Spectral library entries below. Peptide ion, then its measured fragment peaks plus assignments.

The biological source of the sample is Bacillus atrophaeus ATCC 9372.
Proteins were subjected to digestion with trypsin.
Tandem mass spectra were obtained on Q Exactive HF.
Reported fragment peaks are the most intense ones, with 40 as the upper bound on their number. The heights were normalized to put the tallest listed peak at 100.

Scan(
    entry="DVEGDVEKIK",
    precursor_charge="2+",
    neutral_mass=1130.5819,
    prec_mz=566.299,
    peaks=[(84.045, 4, "imm E-H2O"), (84.081, 16, "imm K-NH3"), (86.097, 27, "imm L/I"), (102.055, 9, "imm E"), (110.071, 10), (120.081, 15), (129.102, 29, "y1-H2O"), (130.086, 6, "y1-NH3"), (136.075, 7), (147.112, 17, "y1"), (169.096, 4), (175.119, 7), (187.107, 100, "a2"), (201.123, 17, "int(VE-CO)"), (215.102, 36, "b2"), (226.116, 5), (229.118, 6, "int(VE)"), (233.163, 13), (240.135, 4), (260.196, 5, "y2"), (344.140, 5, "b3"), (355.161, 4), (388.291, 5, "y3"), (401.163, 5, "b4"), (426.635, 3), (429.244, 4), (450.246, 19, "y8-H2O++"), (459.249, 10, "y8++"), (508.788, 5, "y9++"), (517.331, 6, "y4"), (616.402, 7, "y5"), (642.347, 6), (653.353, 4), (731.427, 7, "y6"), (735.893, 9), (771.395, 6), (788.451, 31, "y7"), (899.477, 9, "y8-H2O"), (917.494, 29, "y8"), (1122.691, 3)]
)
Est. probability: 0.99

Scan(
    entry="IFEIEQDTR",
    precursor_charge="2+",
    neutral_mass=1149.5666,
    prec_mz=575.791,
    peaks=[(84.045, 10, "imm E-H2O"), (84.081, 27), (86.097, 100, "imm L/I"), (101.071, 9, "imm Q"), (102.055, 7, "imm E"), (110.071, 37), (120.081, 50, "imm F"), (127.086, 8), (129.102, 75), (130.086, 7), (136.075, 25), (147.112, 8), (175.118, 10, "y1"), (197.128, 7), (200.138, 6), (233.164, 71, "a2"), (249.122, 7, "int(FE-CO)"), (261.158, 34, "b2"), (276.166, 34, "y2"), (277.119, 15, "int(FE)"), (371.192, 6, "int(IEQ)"), (390.201, 18, "b3"), (391.196, 7, "y3"), (497.213, 7), (519.249, 15, "y4"), (525.209, 8), (599.290, 11), (605.303, 8), (648.296, 32, "y5"), (753.364, 10), (753.863, 10), (754.354, 7), (761.378, 43, "y6"), (826.420, 5), (833.413, 9), (872.412, 12, "y7-H2O"), (883.441, 23), (890.418, 62, "y7"), (982.505, 11), (1037.485, 15, "y8")]
)
Est. probability: 0.99

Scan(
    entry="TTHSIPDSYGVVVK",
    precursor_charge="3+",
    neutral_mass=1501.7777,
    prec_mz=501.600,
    peaks=[(110.071, 22, "imm H"), (129.102, 25, "y1-H2O"), (130.086, 24, "y1-NH3"), (136.076, 100, "imm Y"), (147.113, 33, "y1"), (157.097, 8, "int(GV)"), (171.149, 9, "int(VV-CO)"), (199.144, 8, "int(VV)"), (207.087, 11, "int(HS-H2O)"), (211.144, 8, "int(IP)"), (213.087, 52, "int(PD)"), (223.107, 24), (225.098, 9, "int(HS)"), (246.181, 41, "y2"), (247.640, 8), (256.165, 46, "int(GVV)"), (256.645, 14), (300.118, 12, "int(PDS)"), (305.174, 8), (320.162, 11, "int(YGV)"), (322.150, 7, "b3-H2O"), (340.161, 21, "b3"), (345.249, 34, "y3"), (354.652, 8), (407.192, 10, "int(SYGV)"), (409.182, 51, "b4-H2O"), (417.175, 14), (427.192, 47, "b4"), (444.321, 8, "y4"), (473.255, 12, "y9-H2O++"), (482.261, 19, "y9++"), (504.255, 9), (512.284, 12, "a5"), (522.268, 82, "b5-H2O"), (540.278, 43, "b5"), (664.400, 29, "y6"), (751.433, 38, "y7"), (821.378, 10, "b8-H2O"), (839.388, 8, "b8"), (866.463, 23, "y8")]
)
Est. probability: 0.99